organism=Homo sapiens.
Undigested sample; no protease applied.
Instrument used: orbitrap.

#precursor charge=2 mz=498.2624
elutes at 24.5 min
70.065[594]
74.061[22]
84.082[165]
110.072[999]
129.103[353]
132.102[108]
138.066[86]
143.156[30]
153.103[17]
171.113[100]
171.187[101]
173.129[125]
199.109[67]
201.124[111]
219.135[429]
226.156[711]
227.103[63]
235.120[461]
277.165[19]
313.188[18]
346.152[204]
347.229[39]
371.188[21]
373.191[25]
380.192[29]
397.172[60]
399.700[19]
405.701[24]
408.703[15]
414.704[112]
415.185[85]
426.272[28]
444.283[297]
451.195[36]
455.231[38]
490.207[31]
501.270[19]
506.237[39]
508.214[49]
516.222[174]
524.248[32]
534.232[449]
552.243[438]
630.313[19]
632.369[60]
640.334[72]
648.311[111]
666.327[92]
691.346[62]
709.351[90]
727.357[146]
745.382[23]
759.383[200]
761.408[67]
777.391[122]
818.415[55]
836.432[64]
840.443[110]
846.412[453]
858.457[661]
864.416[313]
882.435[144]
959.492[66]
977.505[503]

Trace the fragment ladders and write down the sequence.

The precursor, m/z 498.2624 with charge state 2+, has neutral mass 994.510 Da.

The y series is read from the C-terminus and starts from water plus a proton (19.018):
y1 132.102: +113.084 = L/I
y2 219.135: +87.033 = S
y3 347.229: +128.094 = K
y4 444.283: +97.054 = P
y6 632.369: +188.086 = maybe S + T; order not shown
y7 761.408: +129.039 = E
y8 858.457: +97.049 = P
From: last y ion; to: whole peptide (MH+); difference: 137.06 = H

b ladder, starting at 1.007 for a proton, read from the N-terminus:
b2 235.120: +234.113 = maybe A + Y, or F + S, or H + P; order not shown
b4 451.195: +216.075 = maybe C + L/I, or D + T, or E + S; order not shown
b5 552.243: +101.048 = T
b7 777.391: +225.148 = maybe K + P; order not shown
b8 864.416: +87.025 = S
Final b -> MH+ less water: 113.09 = L/I

The complement of y 632.369 lies 87.04 from b 451.195: S

Peptide: HPESTPKSL | calculated mass: 994.508 Da. The mass differences alone cannot distinguish L from I.

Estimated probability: 0.99
Peaks accounted for: y1 (132.102), y2 (219.135), y3 (347.229), y4 (444.283), y6 (632.369), y7 (761.408), y8 (858.457), b2 (235.120), b4 (451.195), b5 (552.243), b7 (777.391), b8 (864.416), y2-H2O (201.124), y4-H2O (426.272), y8-H2O (840.443), b3-H2O (346.152), b5-H2O (534.232), b7-H2O (759.383), b7-H2O 2+ (380.192), b8-H2O (846.412), a5 (524.248), a8 (836.432), TP-CO internal (171.113), TP internal (199.109), PK internal (226.156), PE internal (227.103), PKS internal (313.188), PEST internal (415.185), PESTPK internal (640.334), immonium P (70.065), immonium T (74.061), immonium K-NH3 (84.082), immonium H (110.072)